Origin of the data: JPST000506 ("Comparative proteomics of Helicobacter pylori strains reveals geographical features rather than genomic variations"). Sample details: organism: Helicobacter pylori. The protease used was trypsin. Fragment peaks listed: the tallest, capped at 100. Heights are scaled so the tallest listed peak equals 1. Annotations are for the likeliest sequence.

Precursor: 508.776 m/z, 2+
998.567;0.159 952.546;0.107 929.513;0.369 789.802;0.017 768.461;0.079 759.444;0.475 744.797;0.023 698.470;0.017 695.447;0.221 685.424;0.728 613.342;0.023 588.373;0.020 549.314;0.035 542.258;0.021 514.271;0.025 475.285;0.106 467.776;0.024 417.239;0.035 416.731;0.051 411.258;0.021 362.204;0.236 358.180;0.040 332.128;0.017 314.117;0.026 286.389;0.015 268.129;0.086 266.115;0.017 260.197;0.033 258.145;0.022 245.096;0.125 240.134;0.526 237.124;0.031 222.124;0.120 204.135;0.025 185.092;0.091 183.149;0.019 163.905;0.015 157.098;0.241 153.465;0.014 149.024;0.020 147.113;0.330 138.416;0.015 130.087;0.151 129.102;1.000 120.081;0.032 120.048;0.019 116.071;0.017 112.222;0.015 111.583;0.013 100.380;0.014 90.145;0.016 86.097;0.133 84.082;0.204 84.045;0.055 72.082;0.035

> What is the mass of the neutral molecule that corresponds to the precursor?
In daltons, 1015.537, from (m/z − 1.00728) × 2.

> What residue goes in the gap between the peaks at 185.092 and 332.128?
The spacing comes out at 147.036. That corresponds to methionine (M) with oxidation, residue mass 147.035.

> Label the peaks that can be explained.
y1 at 147.113, y3 at 362.204, y4 at 475.285, y5 at 588.373, y6 at 685.424, y7^2 at 416.731, y8 at 929.513, b2 at 185.092, b3 at 332.128, y1-H2O at 129.102, y1-NH3 at 130.087, y2-NH3 at 258.145, y7-CH4SO at 768.461, b3-CH4SO at 268.129, b3-H2O at 314.117, a2 at 157.098, int. PM[Oxidation] at 245.096, int. M[Oxidation]PL at 358.180, int. PLIS at 411.258, imm Q-NH3 at 84.045, imm K-NH3 at 84.082, imm L/I at 86.097

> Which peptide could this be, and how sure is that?
SPM[Oxidation]PLISQK
Confidence: 99%